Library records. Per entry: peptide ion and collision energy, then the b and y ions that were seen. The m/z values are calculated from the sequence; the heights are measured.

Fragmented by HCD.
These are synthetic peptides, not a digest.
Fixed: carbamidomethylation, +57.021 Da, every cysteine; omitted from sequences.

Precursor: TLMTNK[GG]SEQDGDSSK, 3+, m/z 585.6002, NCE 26
(147.113 1) y1,
(215.139 33) b2,
(234.145 2) y2,
(321.177 4) y3,
(346.180 2) b3,
(368.659 1) y7++,
(447.227 1) b4,
(476.696 1) y9++,
(493.225 7) y5,
(510.245 1) b8++,
(574.274 2) b9++,
(597.765 7) y10++,
(608.252 11) y6,
(654.787 13) y11++,
(705.311 31) y12++,
(736.311 10) y7,
(770.831 100) y13++,
(803.408 1) b6,
(827.373 5) y14++,
(865.353 6) y8,
(952.385 11) y9,
(1194.523 1) y10

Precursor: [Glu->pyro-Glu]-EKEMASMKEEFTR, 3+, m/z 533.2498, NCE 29
(175.119 29) y1,
(185.092 5) b3++,
(240.134 72) b2,
(276.167 13) y2,
(369.177 34) b3,
(405.211 34) y6++,
(423.235 29) y3,
(470.731 18) y7++,
(500.217 17) b4,
(514.247 57) y8++,
(549.766 80) y9++,
(552.278 53) y4,
(571.254 9) b5,
(588.257 6) b10++,
(615.286 79) y10++,
(658.286 15) b6,
(679.808 100) y11++,
(681.320 83) y5,
(789.327 8) b7,
(809.415 38) y6,
(1098.525 8) y9

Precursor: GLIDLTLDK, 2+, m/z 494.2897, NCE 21
(147.113 3) y1,
(171.113 39) b2,
(262.140 5) y2,
(284.197 15) b3,
(375.224 4) y3,
(399.224 7) b4,
(409.237 57) y7++,
(465.779 2) y8++,
(476.271 13) y4,
(512.308 4) b5,
(589.356 18) y5,
(613.356 2) b6,
(704.383 92) y6,
(817.467 100) y7

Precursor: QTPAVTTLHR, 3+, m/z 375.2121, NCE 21
(156.593 2) y2++,
(175.119 9) y1,
(213.135 3) y3++,
(230.114 12) b2,
(263.658 9) y4++,
(312.178 22) y2,
(314.182 21) y5++,
(363.716 10) y6++,
(398.203 1) b4,
(399.235 12) y7++,
(425.262 22) y3,
(447.761 100) y8++,
(497.272 3) b5,
(498.285 5) y9++,
(526.310 32) y4,
(627.357 36) y5,
(726.426 17) y6,
(797.463 7) y7

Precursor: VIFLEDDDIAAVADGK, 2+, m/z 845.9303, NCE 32
(147.113 3) y1,
(204.134 25) y2,
(213.160 100) b2,
(319.161 17) y3,
(360.228 51) b3,
(390.198 60) y4,
(473.312 6) b4,
(489.267 37) y5,
(560.304 30) y6,
(602.355 2) b5,
(631.341 40) y7,
(744.425 15) y8,
(859.452 12) y9,
(947.436 3) b8,
(974.479 15) y10,
(1089.506 37) y11,
(1218.548 51) y12,
(1331.633 21) y13,
(1478.701 19) y14

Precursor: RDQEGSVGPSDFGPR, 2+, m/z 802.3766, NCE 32
(175.119 7) y1,
(272.135 14) b2,
(272.172 2) y2,
(329.193 3) y3,
(476.262 100) y4,
(529.237 9) b4,
(586.258 1) b5,
(673.290 3) b6,
(772.358 9) b7,
(775.373 2) y7,
(829.380 5) b8,
(832.395 7) y8,
(931.463 3) y9,
(1013.465 2) b10,
(1018.495 5) y10,
(1075.517 10) y11,
(1128.492 73) b11,
(1204.559 7) y12,
(1275.560 5) b12,
(1332.582 13) b13,
(1447.645 6) y14

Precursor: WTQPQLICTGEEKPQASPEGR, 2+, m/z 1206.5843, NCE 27
(232.140 20) y2,
(458.236 40) y4,
(545.268 20) y5,
(841.416 100) y8,
(969.511 20) y9,
(998.991 60) y18++,
(1284.618 20) y12,
(1545.696 40) y14

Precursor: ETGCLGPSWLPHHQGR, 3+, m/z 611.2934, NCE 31
(175.119 2) y1,
(231.098 5) b2,
(232.140 5) y2,
(317.662 6) y5++,
(360.199 7) y3,
(366.188 14) y6++,
(422.730 5) y7++,
(448.150 3) b4,
(497.258 14) y4,
(515.770 7) y8++,
(559.286 6) y9++,
(607.812 35) y10++,
(634.317 6) y5,
(636.323 77) y11++,
(692.865 23) y12++,
(731.370 100) y6,
(772.881 4) y13++,
(801.391 12) y14++,
(844.454 14) y7,
(851.915 1) y15++,
(1030.533 6) y8,
(1271.639 3) y11

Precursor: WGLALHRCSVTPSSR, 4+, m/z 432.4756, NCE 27
(175.119 4) y1,
(223.622 32) y4++,
(262.151 4) y2,
(274.145 4) y5++,
(349.183 21) y3,
(394.206 5) b10+++,
(396.196 1) y10+++,
(433.891 1) y11+++,
(446.236 100) y4,
(457.570 4) y12+++,
(489.250 5) b13+++,
(495.265 2) y13+++,
(497.756 5) b8++,
(514.272 22) y14+++,
(518.261 2) b14+++,
(525.261 5) y9++,
(541.272 6) b9++,
(547.283 18) y5,
(590.806 5) b10++,
(593.791 14) y10++,
(641.330 4) b11++,
(650.333 8) y11++,
(685.852 10) y12++

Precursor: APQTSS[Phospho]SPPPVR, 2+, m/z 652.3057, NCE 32
(169.097 28) b2,
(175.119 69) y1,
(297.156 13) b3,
(371.240 21) y3,
(398.203 22) b4,
(468.293 36) y4,
(485.235 19) b5,
(565.346 100) y5,
(616.787 45) y11++,
(819.376 21) y7,
(1007.456 34) y9

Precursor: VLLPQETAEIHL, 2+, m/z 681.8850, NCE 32
(213.160 87) b2,
(269.161 23) y2,
(326.244 7) b3,
(382.245 9) y3,
(470.740 2) y8++,
(511.287 5) y4,
(519.267 100) y9++,
(575.809 16) y10++,
(582.325 6) y5,
(616.338 2) b11++,
(683.372 11) y6,
(812.415 22) y7,
(940.473 12) y8,
(1037.526 79) y9,
(1150.610 9) y10

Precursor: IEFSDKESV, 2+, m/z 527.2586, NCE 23
(118.086 4) y1,
(205.118 5) y2,
(243.134 71) b2,
(390.202 5) b3,
(406.195 5) y7++,
(462.256 2) y4,
(468.719 5) b8++,
(477.234 2) b4,
(577.283 5) y5,
(664.315 20) y6,
(811.383 100) y7,
(849.399 4) b7,
(936.431 6) b8,
(940.426 19) y8